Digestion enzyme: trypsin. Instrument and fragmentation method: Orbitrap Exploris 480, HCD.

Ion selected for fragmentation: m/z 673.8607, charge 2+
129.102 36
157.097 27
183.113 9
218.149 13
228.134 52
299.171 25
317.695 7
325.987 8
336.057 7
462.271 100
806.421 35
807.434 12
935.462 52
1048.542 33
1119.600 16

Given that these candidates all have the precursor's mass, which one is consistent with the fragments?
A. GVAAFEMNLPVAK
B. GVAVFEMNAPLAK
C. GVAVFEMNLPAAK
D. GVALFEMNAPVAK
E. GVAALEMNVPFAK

Answer E: GVAALEMNVPFAK. b and y ions matched to peaks: 6 for A, 4 for B, 4 for C, 4 for D and 9 for E.

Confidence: near certain
Fragment assignments: 218.149 y2 | 462.271 y4 | 806.421 y7 | 935.462 y8 | 1048.542 y9 | 1119.600 y10 | 157.097 b2 | 228.134 b3 | 299.171 b4 | 129.102 a2